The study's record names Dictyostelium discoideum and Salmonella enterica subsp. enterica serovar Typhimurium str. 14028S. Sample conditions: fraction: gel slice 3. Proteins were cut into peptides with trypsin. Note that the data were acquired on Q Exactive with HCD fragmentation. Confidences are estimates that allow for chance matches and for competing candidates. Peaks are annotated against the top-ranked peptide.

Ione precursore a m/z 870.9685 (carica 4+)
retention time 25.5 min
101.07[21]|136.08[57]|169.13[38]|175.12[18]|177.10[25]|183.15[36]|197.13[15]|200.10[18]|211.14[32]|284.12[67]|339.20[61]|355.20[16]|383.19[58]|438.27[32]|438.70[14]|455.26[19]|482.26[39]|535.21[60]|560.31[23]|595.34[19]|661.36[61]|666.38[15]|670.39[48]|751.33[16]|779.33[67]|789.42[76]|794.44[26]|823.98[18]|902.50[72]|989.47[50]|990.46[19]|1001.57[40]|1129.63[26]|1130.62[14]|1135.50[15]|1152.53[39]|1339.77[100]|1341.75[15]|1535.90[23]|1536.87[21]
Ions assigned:
m/z 175.12: y(1)
m/z 560.31: y(5)
m/z 661.36: y(6)
m/z 789.42: y(7)
m/z 902.50: y(8)
m/z 1001.57: y(9)
m/z 1129.63: y(10)
m/z 1339.77: y(12)
m/z 670.39: y(12)++
m/z 1535.90: y(14)
m/z 535.21: b(4)
m/z 779.33: b(6)
m/z 989.47: b(8)
m/z 1152.53: b(9)
m/z 1135.50: b(9)-NH3
m/z 177.10: a(1)
m/z 169.13: internal PV-CO
m/z 183.15: internal PL-CO
m/z 197.13: internal PV
m/z 200.10: internal AQ
m/z 211.14: internal PL
m/z 284.12: internal PGE
m/z 339.20: internal PLQ
m/z 383.19: internal PGEV
m/z 438.27: internal VPLQ
m/z 455.26: internal PFPL
m/z 482.26: internal PGEVV
m/z 595.34: internal PGEVVI
m/z 101.07: Imm-Q
m/z 136.08: Imm-Y
Match: (+57.02)-FSQDPFPLYPGEVVIAQPVPLQVIQTNSALR
Reliability: 0.25
Other candidates: FSQD(+57.02)PFPLYPGEVVIAQPVPLQVIQTNSALR 0.15